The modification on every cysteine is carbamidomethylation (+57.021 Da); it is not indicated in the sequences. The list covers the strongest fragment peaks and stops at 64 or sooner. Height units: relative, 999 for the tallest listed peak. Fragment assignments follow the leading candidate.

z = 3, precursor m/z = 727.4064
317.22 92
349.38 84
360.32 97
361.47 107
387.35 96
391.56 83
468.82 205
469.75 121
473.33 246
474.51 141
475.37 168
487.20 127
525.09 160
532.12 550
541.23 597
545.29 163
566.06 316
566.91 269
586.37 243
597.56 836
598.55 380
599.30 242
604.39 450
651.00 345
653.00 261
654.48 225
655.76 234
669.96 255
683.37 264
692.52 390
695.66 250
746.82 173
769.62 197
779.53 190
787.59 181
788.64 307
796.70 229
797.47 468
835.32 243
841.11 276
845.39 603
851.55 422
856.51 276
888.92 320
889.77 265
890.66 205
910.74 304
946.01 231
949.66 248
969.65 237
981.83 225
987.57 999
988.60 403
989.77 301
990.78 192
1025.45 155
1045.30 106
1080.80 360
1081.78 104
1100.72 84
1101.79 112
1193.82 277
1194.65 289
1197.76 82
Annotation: 987.57 y10; 1100.72 y11; 1080.80 b11; 541.23 b11^2+; 1193.82 b12; 597.56 b12^2+; 788.64 b16^2+; 845.39 b17^2+; 888.92 b18^2+; 981.83 b20^2+; 1025.45 b21^2+; 387.35 y4-18; 969.65 y10-18; 949.66 b10-18; 532.12 b11-18^2+; 779.53 b16-18^2+; 988.60 y10 iso1; 1081.78 b11 iso1
Sequence: VIGSPTPLTTLLPGDLLSGESL
Confidence: 0.60
Neutral mass: 2179.197 Da

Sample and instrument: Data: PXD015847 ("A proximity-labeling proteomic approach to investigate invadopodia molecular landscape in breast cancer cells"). This one is from Homo sapiens. Experimental condition: strain: MDA-MB-231; material: cells; extract: avidin pulldown of biotinylated proteins. Proteins were subjected to digestion with trypsin. Spectrometer: LTQ Orbitrap Velos. Fragment m/z values are accurate only to about 0.5.